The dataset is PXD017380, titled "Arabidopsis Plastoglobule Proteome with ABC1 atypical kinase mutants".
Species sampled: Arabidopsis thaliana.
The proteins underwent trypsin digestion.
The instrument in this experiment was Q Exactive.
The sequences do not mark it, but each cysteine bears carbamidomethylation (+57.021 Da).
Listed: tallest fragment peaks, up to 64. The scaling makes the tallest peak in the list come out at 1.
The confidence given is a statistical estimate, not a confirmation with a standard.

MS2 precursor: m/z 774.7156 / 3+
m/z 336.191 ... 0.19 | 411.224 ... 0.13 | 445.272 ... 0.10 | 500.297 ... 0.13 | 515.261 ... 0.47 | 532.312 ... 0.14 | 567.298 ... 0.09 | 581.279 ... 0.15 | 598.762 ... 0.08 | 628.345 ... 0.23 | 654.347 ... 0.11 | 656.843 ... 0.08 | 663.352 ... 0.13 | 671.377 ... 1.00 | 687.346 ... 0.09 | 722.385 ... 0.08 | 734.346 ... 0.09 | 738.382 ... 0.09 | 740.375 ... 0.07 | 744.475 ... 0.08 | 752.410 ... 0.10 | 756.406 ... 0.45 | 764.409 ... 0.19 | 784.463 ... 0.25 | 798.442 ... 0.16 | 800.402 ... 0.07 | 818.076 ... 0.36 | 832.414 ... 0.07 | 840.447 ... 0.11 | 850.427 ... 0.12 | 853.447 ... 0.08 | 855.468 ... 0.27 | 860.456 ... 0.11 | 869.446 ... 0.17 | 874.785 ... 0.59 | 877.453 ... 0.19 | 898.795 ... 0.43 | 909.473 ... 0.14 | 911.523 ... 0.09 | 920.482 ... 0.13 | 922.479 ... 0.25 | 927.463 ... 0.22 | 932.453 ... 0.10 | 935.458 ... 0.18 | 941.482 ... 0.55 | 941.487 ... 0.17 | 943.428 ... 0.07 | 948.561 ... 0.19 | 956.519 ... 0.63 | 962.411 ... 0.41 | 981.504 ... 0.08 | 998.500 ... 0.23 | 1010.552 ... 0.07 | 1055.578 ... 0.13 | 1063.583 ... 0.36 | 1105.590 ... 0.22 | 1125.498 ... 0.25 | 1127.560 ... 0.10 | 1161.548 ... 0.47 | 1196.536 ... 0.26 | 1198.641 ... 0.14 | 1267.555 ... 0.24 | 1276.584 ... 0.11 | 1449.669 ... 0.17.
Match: no reliable match
Neutral mass: 2321.125 Da